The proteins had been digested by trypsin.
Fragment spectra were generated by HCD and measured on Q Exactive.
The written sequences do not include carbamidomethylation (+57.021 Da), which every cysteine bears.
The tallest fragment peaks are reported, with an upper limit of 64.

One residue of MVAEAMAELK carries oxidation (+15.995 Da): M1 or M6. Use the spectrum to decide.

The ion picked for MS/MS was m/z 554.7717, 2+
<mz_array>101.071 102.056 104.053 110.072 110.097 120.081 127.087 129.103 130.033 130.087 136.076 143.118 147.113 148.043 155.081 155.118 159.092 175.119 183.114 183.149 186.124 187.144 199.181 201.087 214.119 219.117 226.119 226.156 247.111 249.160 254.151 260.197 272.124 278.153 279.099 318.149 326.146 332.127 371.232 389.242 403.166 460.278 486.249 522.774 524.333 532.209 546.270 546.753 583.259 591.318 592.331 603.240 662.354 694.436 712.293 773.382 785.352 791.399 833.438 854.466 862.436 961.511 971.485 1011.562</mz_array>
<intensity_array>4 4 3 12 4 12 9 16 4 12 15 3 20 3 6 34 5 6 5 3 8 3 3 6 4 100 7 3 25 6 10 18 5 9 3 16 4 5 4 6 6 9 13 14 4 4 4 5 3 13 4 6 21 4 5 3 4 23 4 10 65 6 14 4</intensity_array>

Checked against b2 at 247.111, y7 at 791.399 and y8 at 862.436: M1 fits, no fit for M6. The modification is placed on M1, which gives M[Oxidation]VAEAMAELK.

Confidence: 99%
Matched peaks: Imm-E 102.056; Imm-M 104.053; y1-H2O 129.103; y1-NH3 130.087; y1 147.113; b2-CH4SO 183.114; int AE 201.087; a2 219.117; b2 247.111; b3-CH4SO 254.151; y2 260.197; int AEA 272.124; b3 318.149; int EAM 332.127; y3-H2O 371.232; y3 389.242; int AEAM 403.166; y4 460.278; prec-CH4SO 2+ 522.774; y5 591.318; y6 662.354; y7-H2O 773.382; b8-CH4SO 785.352; y7 791.399; y8 862.436; y9 961.511